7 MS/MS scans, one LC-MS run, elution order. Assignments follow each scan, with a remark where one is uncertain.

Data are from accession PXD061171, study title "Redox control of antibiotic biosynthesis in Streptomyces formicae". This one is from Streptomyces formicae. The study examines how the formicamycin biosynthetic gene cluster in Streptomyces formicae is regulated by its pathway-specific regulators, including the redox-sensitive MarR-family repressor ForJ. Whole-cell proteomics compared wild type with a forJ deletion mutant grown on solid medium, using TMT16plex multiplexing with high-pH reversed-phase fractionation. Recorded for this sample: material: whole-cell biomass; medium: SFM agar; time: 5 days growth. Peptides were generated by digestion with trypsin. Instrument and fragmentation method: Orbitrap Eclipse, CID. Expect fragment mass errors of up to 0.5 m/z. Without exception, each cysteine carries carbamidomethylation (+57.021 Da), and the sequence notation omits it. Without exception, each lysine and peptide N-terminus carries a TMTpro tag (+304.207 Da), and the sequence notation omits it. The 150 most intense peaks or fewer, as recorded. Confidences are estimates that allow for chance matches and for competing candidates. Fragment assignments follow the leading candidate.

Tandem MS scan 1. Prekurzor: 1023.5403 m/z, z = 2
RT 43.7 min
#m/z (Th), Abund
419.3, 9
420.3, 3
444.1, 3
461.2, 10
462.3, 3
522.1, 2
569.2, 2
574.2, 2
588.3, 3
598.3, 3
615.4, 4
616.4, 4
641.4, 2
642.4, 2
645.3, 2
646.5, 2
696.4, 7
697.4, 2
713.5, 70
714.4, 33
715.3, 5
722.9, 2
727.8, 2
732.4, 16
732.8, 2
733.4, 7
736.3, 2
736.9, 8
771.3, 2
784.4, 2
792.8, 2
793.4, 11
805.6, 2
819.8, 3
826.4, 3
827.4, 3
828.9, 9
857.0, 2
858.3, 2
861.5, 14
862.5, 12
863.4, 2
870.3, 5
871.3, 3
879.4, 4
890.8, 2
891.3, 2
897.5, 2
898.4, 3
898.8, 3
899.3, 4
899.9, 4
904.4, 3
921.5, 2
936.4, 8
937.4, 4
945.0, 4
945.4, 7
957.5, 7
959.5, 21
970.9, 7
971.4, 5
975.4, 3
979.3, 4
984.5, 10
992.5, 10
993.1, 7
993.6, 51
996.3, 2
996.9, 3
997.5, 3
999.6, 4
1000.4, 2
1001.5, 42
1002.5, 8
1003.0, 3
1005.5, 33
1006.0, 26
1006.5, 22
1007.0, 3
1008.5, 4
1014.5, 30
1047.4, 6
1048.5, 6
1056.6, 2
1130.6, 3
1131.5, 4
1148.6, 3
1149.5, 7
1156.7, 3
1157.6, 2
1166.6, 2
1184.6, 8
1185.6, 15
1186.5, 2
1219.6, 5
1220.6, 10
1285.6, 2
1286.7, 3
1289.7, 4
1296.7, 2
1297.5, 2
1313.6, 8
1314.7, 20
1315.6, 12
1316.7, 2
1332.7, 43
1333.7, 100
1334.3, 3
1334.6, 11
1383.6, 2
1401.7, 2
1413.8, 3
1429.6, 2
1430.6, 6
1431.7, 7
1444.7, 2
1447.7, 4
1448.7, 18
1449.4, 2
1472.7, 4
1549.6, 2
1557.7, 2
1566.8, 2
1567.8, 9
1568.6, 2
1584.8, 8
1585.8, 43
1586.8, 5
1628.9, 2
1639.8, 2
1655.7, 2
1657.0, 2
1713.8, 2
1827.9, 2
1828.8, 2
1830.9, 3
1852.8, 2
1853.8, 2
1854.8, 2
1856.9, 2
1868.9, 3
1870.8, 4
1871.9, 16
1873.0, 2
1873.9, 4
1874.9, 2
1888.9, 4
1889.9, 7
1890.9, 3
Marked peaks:
ion	m/z
y7	645.3
y8 +S	732.4
y9 +E	861.5
y11 +GE	1047.4
y12 +T	1148.6
y13 +A	1219.6
y14 +L	1332.7
y15 +D	1447.7
b2 +RH	598.3
b3 +D	713.5
b5 +LA	897.5
b8 +TGE	1184.6
b9 +E	1313.6
b11(2+) +SA	736.9
b13(2+) +LA	828.9
y12-H2O	1130.6
y12-NH3	1131.5
y14-H2O	1314.7
b3-NH3	696.4
b5-H2O	879.4
b8-H2O	1166.6
b10-NH3	1383.6
a8	1156.7
y5 or b1	461.2
y16-NH3 or b12-NH3	1567.8
b12 or y16	1584.8
b3-NH3 M+1	697.4
b3 M+1	714.4
Putative peptide: RHDLATGEESALATGGR isolated at M+1 - very high, 99%

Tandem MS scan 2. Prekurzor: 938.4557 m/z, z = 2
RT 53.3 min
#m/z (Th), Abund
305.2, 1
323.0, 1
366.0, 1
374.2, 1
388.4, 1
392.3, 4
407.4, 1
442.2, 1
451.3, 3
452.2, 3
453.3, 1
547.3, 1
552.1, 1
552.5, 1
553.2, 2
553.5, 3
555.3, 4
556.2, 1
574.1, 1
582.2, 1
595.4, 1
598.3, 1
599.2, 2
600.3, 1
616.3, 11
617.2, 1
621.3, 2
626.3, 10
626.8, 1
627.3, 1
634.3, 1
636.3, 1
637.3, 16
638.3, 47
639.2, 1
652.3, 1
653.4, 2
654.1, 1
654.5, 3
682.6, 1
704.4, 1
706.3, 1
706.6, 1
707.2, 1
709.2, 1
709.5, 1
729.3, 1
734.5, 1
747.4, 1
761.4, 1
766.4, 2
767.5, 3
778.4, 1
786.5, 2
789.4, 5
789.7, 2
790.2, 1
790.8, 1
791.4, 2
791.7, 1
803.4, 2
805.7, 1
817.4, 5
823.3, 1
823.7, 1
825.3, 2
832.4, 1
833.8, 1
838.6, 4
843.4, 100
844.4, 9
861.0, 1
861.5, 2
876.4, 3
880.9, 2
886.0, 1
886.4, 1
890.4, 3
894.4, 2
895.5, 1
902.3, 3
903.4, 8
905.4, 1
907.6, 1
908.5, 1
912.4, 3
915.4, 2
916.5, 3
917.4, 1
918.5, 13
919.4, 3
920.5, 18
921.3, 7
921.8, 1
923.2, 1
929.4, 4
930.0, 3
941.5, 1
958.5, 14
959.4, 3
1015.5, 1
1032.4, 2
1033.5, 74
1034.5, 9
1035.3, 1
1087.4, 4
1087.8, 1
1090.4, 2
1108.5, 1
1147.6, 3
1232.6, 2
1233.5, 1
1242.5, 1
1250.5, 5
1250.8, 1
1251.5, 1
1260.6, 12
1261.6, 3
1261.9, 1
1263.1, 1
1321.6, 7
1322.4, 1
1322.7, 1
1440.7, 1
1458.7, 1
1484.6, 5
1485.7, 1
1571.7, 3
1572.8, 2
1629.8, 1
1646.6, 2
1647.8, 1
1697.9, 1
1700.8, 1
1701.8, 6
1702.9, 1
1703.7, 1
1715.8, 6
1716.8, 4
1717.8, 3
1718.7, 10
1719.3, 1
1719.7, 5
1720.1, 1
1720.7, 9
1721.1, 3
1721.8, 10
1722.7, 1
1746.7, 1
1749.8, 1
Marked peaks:
ion	m/z
y5	616.3
y8 +GGL	843.4
y9 +N(+0.98)	958.5
y10 +E	1087.4
y11 +Y	1250.5
y12 +A	1321.6
y13 +Y	1484.6
b1 +S	392.3
b2 +Y	555.3
b3 +A	626.3
b4 +Y	789.4
b5 +E	918.5
b6 +N(+0.98)	1033.5
b8 +GG	1147.6
b9 +L	1260.6
b13	1701.8
y5-NH3	599.2
a5	890.4
parent-H2O(2+)	929.4
b2 M+1	556.2
y5-NH3 M+1	600.3
y5 M+1	617.2
y8 M+1	844.4
b5 M+1	919.4
y9 M+1	959.4
b6 M+1	1034.5
b9 M+1	1261.6
y13 M+1	1485.7
b13 M+1	1702.9
Putative peptide: SYAYEN(+0.98)GGLPTNER - very high, 99%

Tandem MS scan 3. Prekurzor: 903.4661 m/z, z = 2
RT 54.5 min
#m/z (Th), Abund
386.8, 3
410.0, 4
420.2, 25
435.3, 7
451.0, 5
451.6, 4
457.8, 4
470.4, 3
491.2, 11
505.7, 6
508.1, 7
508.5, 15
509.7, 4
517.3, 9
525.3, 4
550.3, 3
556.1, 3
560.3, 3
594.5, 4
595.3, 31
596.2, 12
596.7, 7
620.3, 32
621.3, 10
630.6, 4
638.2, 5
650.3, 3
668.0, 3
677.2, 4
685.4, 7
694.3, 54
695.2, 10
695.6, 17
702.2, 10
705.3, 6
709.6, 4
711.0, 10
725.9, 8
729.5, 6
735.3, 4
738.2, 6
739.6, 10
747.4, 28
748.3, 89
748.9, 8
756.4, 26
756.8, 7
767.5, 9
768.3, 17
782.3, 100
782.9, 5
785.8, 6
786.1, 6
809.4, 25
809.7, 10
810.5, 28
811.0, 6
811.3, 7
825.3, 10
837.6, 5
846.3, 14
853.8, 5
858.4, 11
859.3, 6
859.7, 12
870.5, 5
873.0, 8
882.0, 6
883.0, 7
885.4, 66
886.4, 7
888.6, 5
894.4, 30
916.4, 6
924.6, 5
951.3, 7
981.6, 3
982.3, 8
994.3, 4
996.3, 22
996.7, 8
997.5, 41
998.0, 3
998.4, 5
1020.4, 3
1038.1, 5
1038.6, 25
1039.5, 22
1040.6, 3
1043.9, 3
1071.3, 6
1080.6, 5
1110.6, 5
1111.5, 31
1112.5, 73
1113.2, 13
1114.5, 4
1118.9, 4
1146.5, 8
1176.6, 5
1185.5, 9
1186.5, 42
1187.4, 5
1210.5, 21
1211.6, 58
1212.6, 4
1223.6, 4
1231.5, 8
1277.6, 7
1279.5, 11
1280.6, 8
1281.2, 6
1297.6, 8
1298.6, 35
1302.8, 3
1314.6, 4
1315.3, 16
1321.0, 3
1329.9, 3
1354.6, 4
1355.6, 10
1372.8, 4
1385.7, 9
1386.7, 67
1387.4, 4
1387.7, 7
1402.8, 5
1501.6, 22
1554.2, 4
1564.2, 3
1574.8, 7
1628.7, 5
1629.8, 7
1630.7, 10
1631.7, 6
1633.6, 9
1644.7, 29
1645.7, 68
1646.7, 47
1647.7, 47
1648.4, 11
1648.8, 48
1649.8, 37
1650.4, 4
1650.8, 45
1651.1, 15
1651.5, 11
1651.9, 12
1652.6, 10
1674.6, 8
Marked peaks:
ion	m/z
y3 +SGK	595.3
y4 +V	694.3
y5 +D	809.4
y7 +GD	981.6
y8 +G	1038.6
y9 +F	1185.5
y10 +E	1314.6
y11 +A	1385.7
b1 +D	420.2
b2 +A	491.2
b3 +E	620.3
b7	996.3
b8 +D	1111.5
b9 +V	1210.5
b11 +SG	1354.6
y8-H2O	1020.4
b10-H2O	1279.5
parent-H2O(2+)	894.4
y3 M+1	596.2
b3 M+1	621.3
y4 M+1	695.2
b10-H2O M+1	1280.6
Putative peptide: DAEFGGDDVSGK isolated at M+1 - high, 90%

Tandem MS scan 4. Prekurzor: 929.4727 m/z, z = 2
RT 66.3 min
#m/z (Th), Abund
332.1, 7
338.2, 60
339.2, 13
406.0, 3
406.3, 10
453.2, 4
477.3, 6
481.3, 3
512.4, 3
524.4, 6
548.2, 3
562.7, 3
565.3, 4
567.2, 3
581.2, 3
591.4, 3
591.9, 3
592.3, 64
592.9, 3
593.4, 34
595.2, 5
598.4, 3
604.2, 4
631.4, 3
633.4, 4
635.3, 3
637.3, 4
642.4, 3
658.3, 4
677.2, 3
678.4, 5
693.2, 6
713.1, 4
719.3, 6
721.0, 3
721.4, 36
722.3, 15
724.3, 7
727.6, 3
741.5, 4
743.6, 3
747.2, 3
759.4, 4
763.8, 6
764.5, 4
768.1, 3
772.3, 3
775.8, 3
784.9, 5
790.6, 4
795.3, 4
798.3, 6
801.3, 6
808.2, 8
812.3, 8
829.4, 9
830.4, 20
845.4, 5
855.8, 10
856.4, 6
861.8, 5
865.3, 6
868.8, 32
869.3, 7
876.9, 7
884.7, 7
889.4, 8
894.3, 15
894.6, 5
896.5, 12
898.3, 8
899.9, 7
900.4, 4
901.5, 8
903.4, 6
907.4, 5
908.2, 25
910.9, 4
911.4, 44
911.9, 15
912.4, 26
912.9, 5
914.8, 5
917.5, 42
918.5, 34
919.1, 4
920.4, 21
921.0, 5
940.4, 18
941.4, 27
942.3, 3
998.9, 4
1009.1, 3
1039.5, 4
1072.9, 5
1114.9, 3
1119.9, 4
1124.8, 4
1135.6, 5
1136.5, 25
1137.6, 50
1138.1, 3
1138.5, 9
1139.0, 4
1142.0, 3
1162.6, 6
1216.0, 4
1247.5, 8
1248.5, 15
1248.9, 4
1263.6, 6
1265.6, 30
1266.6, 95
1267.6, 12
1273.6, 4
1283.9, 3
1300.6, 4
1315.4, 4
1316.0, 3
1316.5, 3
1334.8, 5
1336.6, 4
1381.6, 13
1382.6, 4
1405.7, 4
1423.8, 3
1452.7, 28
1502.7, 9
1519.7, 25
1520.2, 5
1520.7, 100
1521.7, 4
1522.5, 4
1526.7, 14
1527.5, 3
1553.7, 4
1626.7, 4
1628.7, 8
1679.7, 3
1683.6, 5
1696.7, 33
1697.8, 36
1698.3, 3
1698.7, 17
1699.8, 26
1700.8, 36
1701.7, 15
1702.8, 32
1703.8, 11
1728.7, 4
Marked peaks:
ion	m/z
y2 +YR	338.2
y3 +D	453.2
y4 +A	524.4
y5 +A	595.2
y8 +PFT	940.4
y9 +V	1039.5
y10 +P	1136.5
y11 +E	1265.6
b1 +T	406.3
b2 +A	477.3
b3 +D	592.3
b4 +E	721.4
b6 +PV	917.5
b12	1519.7
y11-H2O	1247.5
y11-NH3	1248.5
b4 M+1	722.3
Putative peptide: TADEPVPFTAADYR isolated at M+1 - very high, 99%

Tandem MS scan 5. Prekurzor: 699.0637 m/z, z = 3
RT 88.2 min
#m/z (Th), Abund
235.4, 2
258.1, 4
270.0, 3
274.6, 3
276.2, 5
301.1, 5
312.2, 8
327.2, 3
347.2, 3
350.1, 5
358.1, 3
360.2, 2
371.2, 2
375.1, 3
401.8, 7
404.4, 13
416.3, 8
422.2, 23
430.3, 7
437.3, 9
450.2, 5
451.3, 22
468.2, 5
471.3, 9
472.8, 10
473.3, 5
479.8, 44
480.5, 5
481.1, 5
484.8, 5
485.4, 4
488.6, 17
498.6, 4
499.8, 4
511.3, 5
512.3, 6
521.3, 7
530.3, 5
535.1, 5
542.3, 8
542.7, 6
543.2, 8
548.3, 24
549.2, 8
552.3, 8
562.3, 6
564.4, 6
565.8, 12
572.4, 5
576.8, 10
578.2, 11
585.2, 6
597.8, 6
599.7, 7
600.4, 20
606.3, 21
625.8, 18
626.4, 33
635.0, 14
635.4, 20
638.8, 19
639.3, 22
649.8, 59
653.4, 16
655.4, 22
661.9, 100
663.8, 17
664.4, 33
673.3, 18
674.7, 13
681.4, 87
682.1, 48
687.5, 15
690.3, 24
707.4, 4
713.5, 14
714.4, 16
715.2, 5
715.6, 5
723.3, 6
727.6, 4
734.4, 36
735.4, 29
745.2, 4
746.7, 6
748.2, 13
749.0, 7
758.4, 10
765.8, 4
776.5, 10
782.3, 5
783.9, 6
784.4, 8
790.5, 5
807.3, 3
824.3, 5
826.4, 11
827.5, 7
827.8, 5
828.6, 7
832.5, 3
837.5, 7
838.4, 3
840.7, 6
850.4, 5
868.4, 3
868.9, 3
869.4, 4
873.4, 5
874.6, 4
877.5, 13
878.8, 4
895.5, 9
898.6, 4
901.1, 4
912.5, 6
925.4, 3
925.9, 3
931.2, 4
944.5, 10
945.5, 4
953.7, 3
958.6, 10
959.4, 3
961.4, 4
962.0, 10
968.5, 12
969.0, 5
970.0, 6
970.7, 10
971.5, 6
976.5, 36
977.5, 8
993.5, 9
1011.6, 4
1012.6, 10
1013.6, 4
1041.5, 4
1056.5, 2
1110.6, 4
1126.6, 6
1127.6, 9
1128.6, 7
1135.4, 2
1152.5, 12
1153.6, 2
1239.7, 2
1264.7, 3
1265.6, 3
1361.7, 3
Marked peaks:
ion	m/z
y4	416.3
y6 +AL	600.4
y7 +I	713.5
y8 +L	826.4
y10 +N(+0.98)A	1012.6
y11 +D	1127.6
y12 +H	1264.7
y13 +P	1361.7
y13(2+)	681.4
b3 +GSV	548.3
b4 +W	734.4
b6 +PH	968.5
b9(2+) +DN(+0.98)A	635.4
b12(2+) +LIA	784.4
b9-H2O(2+)	626.4
b3 M+1	549.2
y8 M+1	827.5
y10 M+1	1013.6
y11 M+1	1128.6
Putative peptide: GSVWPHDN(+0.98)ALIALGLAR - moderate, 75% or GSVWPHDNALIALGLAR isolated at M+1 - very low, 10%
Either deamidation, or the instrument picked a heavier isotope.

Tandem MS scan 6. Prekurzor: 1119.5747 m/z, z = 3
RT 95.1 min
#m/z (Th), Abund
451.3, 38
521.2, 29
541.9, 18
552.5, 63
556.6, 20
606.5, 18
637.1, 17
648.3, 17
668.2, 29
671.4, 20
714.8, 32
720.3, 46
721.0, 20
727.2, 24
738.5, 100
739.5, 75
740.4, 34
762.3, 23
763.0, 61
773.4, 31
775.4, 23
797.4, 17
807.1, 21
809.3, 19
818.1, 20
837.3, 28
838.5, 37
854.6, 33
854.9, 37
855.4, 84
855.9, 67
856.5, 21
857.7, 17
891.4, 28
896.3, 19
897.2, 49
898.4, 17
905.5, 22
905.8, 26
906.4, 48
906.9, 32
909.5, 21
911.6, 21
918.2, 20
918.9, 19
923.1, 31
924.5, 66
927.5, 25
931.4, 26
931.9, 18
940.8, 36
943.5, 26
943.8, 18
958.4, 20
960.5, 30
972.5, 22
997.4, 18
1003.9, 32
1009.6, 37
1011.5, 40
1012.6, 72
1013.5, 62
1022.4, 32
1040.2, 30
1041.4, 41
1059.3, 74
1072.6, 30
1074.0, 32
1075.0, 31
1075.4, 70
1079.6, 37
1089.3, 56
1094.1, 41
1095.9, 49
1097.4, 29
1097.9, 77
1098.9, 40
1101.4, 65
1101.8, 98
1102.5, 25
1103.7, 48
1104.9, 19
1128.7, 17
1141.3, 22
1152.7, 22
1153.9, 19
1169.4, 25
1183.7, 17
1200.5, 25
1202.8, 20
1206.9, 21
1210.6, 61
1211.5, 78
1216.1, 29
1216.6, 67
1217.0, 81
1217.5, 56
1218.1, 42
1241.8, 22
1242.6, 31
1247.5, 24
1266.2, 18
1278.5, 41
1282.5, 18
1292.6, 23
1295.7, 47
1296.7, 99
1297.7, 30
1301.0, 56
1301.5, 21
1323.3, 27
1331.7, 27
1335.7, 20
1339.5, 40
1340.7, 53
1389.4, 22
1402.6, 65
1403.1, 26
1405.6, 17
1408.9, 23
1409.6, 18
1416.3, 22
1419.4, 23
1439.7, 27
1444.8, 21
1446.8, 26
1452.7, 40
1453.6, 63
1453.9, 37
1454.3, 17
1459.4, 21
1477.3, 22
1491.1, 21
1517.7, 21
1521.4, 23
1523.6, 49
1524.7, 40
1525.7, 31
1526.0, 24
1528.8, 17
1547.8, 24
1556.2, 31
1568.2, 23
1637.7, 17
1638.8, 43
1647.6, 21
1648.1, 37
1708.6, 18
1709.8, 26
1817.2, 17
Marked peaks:
ion	m/z
y1 +K	451.3
y2 +T	552.5
y3 +W	738.5
y4 +V	837.3
y5 +S	924.5
y6 +S	1011.5
y9 +GLN	1295.7
b3 +FTD	668.2
b4 +E	797.4
b5 +N	911.6
b8 +EAV	1210.6
b12	1637.7
b13(2+) +A	855.4
b14(2+) +T	905.5
b17(2+) +SYG	1059.3
b20(2+) +LNS	1216.1
b23(2+) +SVW	1402.6
y11-NH3	1528.8
Putative peptide: FTDENEAVELANATSYGLNSSVWTK isolated at M+2 - high, 90% or FTDEN(+0.98)EAVELANATSYGLNSSVWTK isolated at M+1 - very low, 5%
Either deamidation, or the instrument picked a heavier isotope.

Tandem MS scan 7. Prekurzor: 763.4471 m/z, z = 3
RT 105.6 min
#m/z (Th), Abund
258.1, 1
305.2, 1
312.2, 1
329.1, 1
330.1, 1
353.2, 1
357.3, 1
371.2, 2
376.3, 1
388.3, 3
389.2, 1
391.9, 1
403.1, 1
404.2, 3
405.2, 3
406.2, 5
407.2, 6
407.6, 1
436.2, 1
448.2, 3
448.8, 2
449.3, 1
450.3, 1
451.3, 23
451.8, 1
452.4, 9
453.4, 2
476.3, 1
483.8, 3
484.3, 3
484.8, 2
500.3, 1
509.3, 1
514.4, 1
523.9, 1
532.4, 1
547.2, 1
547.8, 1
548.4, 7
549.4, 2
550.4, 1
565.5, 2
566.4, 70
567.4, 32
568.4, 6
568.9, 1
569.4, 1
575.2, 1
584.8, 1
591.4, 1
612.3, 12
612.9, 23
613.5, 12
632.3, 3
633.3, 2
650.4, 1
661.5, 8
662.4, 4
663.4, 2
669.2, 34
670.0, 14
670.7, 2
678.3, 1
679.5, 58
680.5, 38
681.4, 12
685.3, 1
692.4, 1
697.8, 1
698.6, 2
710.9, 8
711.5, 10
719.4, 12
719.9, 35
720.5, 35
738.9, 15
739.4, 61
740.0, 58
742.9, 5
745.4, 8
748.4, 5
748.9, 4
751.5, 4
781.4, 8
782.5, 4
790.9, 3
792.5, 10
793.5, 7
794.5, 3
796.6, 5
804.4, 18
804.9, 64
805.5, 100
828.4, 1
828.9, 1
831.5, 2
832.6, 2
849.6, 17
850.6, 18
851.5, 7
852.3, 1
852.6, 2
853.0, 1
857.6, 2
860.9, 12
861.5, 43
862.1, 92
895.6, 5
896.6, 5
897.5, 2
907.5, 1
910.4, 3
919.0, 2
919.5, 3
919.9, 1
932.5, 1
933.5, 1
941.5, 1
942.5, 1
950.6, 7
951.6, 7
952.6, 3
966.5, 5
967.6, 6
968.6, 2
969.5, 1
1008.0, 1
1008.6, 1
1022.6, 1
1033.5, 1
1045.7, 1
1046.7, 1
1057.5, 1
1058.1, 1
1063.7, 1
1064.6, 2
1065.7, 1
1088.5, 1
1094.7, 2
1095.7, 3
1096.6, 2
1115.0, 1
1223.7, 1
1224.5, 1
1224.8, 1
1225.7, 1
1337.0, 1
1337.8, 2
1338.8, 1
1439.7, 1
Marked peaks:
ion	m/z
y1 +K	451.3
y2 +D	566.4
y3 +I	679.5
y4 +I	792.5
y5 +G	849.6
y6 +T	950.6
b4	711.5
b6 +AL	895.6
b7 +A	966.5
b10(2+) +QEL	669.2
b11(2+) +T	719.9
b13(2+) +GI	804.9
b14(2+) +I	861.5
b12-H2O(2+)	738.9
b9(2+) or a3	612.3
y2 M+1	567.4
Putative peptide: ATYAALAQELTGIIDK isolated at M+2 - moderate, 65% or ATYAALAQ(+0.98)ELTGIIDK isolated at M+1 - very low, 30%
Either deamidation, or the instrument picked a heavier isotope.